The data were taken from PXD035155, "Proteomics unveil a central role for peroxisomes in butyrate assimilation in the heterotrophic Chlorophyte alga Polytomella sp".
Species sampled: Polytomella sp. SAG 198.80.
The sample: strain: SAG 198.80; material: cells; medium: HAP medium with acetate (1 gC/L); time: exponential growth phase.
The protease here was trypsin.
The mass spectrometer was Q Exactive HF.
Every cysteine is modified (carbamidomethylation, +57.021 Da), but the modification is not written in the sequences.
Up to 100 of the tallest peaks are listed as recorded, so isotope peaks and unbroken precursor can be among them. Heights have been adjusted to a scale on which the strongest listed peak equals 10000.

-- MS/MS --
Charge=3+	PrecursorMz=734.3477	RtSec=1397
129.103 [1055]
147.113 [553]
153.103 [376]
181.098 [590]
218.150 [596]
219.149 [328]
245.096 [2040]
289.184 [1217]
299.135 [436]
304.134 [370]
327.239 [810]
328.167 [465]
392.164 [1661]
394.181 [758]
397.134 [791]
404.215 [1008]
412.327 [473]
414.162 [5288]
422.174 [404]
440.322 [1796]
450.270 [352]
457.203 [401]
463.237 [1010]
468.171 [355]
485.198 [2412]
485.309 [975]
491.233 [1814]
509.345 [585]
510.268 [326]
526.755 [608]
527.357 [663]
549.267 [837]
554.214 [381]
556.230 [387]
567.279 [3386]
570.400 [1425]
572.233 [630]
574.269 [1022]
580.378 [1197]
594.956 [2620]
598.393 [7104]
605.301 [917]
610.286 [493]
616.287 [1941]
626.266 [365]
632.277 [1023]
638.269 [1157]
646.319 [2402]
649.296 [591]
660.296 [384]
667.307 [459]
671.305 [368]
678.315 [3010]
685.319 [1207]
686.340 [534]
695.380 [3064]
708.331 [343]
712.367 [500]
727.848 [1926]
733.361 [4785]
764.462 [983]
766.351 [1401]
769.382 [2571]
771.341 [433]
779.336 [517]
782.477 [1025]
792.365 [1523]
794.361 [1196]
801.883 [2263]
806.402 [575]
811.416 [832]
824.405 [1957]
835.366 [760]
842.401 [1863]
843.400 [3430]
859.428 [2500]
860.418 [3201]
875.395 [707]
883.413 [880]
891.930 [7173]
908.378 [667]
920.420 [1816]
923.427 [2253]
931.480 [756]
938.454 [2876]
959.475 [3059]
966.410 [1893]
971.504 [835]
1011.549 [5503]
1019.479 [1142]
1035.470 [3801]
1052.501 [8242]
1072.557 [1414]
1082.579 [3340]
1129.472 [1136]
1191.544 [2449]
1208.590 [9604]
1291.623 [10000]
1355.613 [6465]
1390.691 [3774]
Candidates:
* ERAESISSVLYPNDSTPEGK with a sodium ion in place of a proton (+21.982 Da); the site is not settled (low)
Ions assigned: y(1)-H2O = 129.103 | y(1) = 147.113 | b(5)-NH3 = 556.230 | b(6) = 686.340 | b(14)++ = 792.365 | b(8)-H2O = 842.401 | b(8) = 860.418 | a(9) = 931.480 | b(9) = 959.475 | y(9) = 966.410 | b(10) = 1072.557 | y(10) = 1129.472